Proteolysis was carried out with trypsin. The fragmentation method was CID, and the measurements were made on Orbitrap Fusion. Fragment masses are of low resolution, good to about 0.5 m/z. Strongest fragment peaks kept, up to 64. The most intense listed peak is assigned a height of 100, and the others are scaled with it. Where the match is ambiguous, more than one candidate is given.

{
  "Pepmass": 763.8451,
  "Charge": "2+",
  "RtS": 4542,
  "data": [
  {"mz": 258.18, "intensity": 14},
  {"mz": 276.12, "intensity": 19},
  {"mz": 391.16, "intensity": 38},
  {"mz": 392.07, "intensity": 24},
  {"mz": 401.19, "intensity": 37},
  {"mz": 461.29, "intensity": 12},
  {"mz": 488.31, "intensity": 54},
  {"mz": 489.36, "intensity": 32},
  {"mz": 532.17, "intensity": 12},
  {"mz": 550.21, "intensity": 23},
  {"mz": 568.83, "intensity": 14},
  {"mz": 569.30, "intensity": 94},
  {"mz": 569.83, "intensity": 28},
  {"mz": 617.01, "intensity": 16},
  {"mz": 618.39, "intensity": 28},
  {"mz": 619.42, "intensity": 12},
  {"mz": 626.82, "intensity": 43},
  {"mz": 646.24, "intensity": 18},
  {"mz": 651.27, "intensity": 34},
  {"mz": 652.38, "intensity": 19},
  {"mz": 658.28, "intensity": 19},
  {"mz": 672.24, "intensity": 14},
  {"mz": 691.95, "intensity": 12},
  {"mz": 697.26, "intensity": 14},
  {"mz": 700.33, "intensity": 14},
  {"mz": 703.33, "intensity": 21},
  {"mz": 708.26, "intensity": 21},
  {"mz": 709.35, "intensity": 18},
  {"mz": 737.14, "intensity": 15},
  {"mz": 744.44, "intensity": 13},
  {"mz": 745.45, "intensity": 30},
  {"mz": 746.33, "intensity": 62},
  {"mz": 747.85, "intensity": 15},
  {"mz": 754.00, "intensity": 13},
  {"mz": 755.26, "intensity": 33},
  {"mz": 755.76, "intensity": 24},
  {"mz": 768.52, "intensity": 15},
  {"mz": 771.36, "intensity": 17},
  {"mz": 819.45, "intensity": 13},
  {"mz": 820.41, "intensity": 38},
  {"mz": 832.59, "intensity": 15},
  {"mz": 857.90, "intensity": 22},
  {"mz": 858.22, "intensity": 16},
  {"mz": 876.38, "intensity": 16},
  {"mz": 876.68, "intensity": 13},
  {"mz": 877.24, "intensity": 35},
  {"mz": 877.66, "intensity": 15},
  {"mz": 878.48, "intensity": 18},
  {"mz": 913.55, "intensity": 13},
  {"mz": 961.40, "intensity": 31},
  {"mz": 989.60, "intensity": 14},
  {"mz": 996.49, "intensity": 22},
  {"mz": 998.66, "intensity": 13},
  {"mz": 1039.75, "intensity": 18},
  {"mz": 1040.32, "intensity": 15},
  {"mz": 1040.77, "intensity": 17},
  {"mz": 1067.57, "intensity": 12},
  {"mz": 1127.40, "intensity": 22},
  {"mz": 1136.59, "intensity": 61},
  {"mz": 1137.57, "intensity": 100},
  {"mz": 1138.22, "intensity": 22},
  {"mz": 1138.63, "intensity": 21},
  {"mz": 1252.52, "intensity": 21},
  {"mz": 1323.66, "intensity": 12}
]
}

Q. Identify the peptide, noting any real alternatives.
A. GFADPYGPYASPER (confidence 0.99)

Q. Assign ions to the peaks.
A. 258.18 is b3-H2O | 276.12 is b3 | 391.16 is b4 | 401.19 is y3 | 488.31 is y4 | 568.83 is y10++ | 651.27 is b6 | 652.38 is b6 iso1 | 708.26 is b7 | 755.26 is prec-H2O++ | 819.45 is y7 | 876.38 is y8 | 1136.59 is y10